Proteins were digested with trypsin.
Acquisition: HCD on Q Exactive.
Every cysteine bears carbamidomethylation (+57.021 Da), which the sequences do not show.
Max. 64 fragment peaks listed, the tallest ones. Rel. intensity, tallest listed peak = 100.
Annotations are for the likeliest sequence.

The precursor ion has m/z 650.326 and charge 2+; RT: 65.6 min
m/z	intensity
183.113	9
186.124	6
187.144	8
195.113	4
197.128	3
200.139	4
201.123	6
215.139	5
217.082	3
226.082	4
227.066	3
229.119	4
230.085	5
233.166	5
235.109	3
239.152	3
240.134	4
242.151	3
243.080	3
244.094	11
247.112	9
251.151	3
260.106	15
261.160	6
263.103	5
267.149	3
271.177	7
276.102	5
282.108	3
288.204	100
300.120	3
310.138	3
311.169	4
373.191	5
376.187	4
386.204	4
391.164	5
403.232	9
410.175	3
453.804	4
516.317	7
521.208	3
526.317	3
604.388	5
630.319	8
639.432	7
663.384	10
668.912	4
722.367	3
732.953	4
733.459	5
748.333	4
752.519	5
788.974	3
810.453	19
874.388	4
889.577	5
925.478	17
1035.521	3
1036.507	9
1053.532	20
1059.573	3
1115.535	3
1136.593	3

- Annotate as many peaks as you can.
  288.204: y2 | 403.232: y3 | 516.317: y4 | 663.384: y5 | 810.453: y6 | 925.478: y7 | 1053.532: y8 | 247.112: b2 | 271.177: y2-NH3 | 386.204: y3-NH3 | 1035.521: y8-H2O | 1036.507: y8-NH3 | 183.113: b2-CH4SO | 201.123: ID-CO internal | 229.119: ID internal | 233.166: FI-CO internal | 235.109: DF-CO internal | 244.094: QD internal | 261.160: FI internal | 263.103: DF internal | 276.102: M[+15.9949]Q internal | 376.187: FID internal | 391.164: QDF internal | 410.175: DFF internal

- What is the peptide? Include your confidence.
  {"VM[+15.9949]QDFFIDLR": 0.99}